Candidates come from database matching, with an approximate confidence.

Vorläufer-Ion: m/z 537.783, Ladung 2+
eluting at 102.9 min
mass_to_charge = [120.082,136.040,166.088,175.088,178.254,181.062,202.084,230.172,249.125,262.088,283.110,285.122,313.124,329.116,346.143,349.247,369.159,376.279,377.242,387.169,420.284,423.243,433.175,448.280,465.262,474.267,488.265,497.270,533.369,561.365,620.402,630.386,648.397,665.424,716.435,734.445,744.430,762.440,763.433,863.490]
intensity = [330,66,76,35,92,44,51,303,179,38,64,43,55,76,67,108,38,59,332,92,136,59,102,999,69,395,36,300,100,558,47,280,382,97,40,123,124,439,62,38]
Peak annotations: 166.088 y1; 313.124 y2; 377.242 b1; 448.280 b2; 561.365 b3; 648.397 b4; 762.440 b5; 249.125 y2-CH4SO; 630.386 b4-H2O; 744.430 b5-H2O; 349.247 a1; 420.284 a2; 533.369 a3; 620.402 a4; 734.445 a5; 202.084 int(SN); 262.088 int(NM[Oxidation]); 120.082 imm(F); 230.172 intact tag
Plausible peptides:
1) [TMT6plex]-FAISNM[Oxidation]F - 99%
PTMs: a TMT 6/10/11-plex tag on the N-terminus and oxidation on M6
Formula: C47[13C]4H76N9[15N]O13S
Share of listed intensity explained: 71%
Backbone bonds with an ion: 6 of 6
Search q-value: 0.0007
Protein match: Tryptophanase (tnaA, Q24Q61)
Protein's organism: Desulfitobacterium hafniense
Neutral mass: 1073.551 Da
Termini: one end was not made by the enzyme

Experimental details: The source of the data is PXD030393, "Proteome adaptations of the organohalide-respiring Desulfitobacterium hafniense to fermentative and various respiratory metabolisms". The sample material stems from Desulfitobacterium hafniense DCB-2. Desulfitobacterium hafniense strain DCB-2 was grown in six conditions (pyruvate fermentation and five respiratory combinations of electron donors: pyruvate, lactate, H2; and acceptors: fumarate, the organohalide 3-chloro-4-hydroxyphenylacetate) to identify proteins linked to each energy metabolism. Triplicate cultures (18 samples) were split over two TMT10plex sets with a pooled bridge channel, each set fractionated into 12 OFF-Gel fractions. The proteins had been digested by trypsin. Fragmentation: HCD; instrument: Orbitrap Fusion Lumos.